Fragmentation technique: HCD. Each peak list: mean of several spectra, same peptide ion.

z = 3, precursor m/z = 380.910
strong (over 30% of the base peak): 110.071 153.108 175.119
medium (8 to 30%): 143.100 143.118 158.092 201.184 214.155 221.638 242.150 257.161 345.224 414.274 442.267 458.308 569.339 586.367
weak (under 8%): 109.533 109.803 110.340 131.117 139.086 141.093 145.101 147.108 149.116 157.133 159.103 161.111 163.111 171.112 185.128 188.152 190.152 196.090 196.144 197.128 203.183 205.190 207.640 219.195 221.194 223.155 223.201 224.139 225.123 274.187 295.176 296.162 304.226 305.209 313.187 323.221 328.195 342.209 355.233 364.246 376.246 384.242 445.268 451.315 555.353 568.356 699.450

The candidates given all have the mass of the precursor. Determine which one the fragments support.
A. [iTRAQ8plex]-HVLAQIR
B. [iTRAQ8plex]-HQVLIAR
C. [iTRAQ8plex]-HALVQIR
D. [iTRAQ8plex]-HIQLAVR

The answer is [iTRAQ8plex]-HIQLAVR, option D. The b and y ion matches total 4 for A, 4 for B, 5 for C and 10 for D.

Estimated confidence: 0.99
Ion assignments:
110.071 → immonium H
175.119 → y1
442.267 → b1
458.308 → y4
586.367 → y5
414.274 → a1
221.638 → b1²⁺
242.150 → int(IQ)
143.118 → int(AV-CO)
345.224 → y3
257.161 → y2-NH3
158.092 → y1-NH3
214.155 → int(IQ-CO)
569.339 → y5-NH3
313.187 → int(QLA)
699.450 → y6
305.209 → tag ion
342.209 → b3²⁺
328.195 → y3-NH3
274.187 → y2
185.128 → int(LA)
171.112 → int(AV)
157.133 → int(LA-CO)
355.233 → int(IQL)
555.353 → b2